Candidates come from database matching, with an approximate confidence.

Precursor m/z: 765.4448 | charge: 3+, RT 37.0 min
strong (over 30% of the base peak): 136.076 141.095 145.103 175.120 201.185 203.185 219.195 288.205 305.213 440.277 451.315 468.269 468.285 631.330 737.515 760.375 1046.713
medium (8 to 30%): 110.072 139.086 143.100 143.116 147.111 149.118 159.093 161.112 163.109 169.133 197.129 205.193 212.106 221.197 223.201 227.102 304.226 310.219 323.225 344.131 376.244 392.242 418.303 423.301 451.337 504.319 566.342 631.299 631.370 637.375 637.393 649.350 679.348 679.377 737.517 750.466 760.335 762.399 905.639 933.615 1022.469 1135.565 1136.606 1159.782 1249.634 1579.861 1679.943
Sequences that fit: {"[iTRAQ8plex]-K[iTRAQ8plex]PVIIIFDEPMDIR": "probable"}
Modified residues: an iTRAQ 8-plex tag on the N-terminus and an iTRAQ 8-plex tag on K1; Elemental formula: C92[13C]14H176N24[15N]2O27S; Calculated monoisotopic mass: 2293.3329 Da; Error: -8.9 ppm; Explained intensity: 26%; Bond coverage: 8 of 13; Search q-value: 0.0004; Protein's organism: Felis catus; Stretches of unproven order: P2-I4, F7-D8, P10-D12
Peak labels:
* 175.120 = y1
* 288.205 = y2
* 631.330 = y5
* 760.375 = y6
* 1022.469 = y8
* 1135.565 = y9
* 737.515 = b1
* 1046.713 = b4
* 905.639 = a3
* 344.131 = internal PMD
* 423.301 = internal PVII
* 305.213 = whole tag

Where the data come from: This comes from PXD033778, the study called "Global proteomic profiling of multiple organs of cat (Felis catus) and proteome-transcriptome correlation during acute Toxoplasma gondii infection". The biological material was derived from Felis catus. Experimental condition: time: 7 days post-infection. The peptides come from proteins digested with trypsin. Measurements were performed with TripleTOF 5600 as the instrument.